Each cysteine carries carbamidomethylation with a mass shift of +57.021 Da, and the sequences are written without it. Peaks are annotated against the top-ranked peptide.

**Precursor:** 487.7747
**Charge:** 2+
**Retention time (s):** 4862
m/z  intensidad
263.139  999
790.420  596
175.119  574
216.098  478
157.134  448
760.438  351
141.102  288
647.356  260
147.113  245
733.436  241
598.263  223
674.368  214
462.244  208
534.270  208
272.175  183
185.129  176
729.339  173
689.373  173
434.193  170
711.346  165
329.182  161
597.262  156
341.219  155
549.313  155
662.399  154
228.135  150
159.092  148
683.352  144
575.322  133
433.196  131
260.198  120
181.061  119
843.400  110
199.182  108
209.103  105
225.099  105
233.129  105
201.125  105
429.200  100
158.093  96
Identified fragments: y1 = 175.119; y3 = 462.244; y4 = 575.322; y5 = 689.373; y6 = 790.420; b2 = 185.129; y1-NH3 = 158.093; a2 = 157.134; int. ITN = 329.182; imm W = 159.092
Plausible peptides:
* AITNIWTR	99%
Modified residues: none
Mass error: +0.3 ppm
Matched intensity: 30%
Precursor neutral mass: 973.535 Da

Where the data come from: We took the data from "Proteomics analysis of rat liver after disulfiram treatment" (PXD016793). Sample organism: Rattus norvegicus. For digestion, trypsin was used. Spectra from Q Exactive, fragmentation method HCD.